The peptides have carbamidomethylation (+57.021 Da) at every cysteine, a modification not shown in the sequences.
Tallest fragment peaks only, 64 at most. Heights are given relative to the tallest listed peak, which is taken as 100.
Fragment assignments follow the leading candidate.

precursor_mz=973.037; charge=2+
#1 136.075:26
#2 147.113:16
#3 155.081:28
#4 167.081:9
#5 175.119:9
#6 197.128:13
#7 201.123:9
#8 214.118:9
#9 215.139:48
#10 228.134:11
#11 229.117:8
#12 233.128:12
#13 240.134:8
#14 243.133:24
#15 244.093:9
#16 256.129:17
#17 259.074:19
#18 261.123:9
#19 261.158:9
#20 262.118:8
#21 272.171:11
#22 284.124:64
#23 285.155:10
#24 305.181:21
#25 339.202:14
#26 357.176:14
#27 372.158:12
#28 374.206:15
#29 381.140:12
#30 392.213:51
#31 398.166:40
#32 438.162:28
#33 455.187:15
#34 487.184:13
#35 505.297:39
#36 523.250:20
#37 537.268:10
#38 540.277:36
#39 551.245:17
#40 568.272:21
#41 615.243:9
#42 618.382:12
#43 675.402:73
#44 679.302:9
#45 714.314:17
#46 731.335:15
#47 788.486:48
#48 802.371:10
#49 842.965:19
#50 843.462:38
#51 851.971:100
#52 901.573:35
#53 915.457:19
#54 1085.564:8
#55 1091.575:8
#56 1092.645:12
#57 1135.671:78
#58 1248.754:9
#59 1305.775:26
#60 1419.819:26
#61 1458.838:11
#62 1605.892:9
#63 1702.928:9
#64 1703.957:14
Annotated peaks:
136.08 immonium Y
147.11 y1+
155.08 internal PG
201.12 internal LS
215.14 a2+
243.13 b2+
244.09 internal EN
284.12 internal PGE
285.16 internal NGL
305.18 y3+
374.21 y4-H2O+
392.21 y4+
398.17 internal PGEN
455.19 internal PGENG
505.30 y5+
568.27 internal PGENGL
618.38 y6+
675.40 y7+
679.30 b7-H2O+
788.49 y8+
842.97 y17-H2O++
843.46 y17-NH3++
851.97 y17++
901.57 y9+
1135.67 y11+
1248.75 y12+
1305.78 y13+
1419.82 y14+
1605.89 y16+
1702.93 y17+
Hits:
- ELPGENGLYALLGILSGTK 99%
Molecular formula: C88H145N21O28
Theoretical neutral mass: 1944.0568 Da
Explained intensity: 67%
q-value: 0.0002
Source protein: Uncharacterized protein (COPRO5265_1216, B5Y9S5)
Position in protein: 307-325
Neutral mass: 1944.059 Da
Residues whose order the peaks leave open: E1-L2, G4-E5, Y9-A10, G17-T18

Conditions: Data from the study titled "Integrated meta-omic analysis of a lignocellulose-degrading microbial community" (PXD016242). Sample conditions: organism: SEM1b microbial consortium (Ruminiclostridium thermocellum, Coprothermobacter proteolyticus, Methanothermobacter thermautotrophicus and others); material: cells from culture; medium: spruce cellulose medium; time: 18 h. Proteins were proteolysed with trypsin. Recorded with HCD fragmentation (instrument: Q Exactive).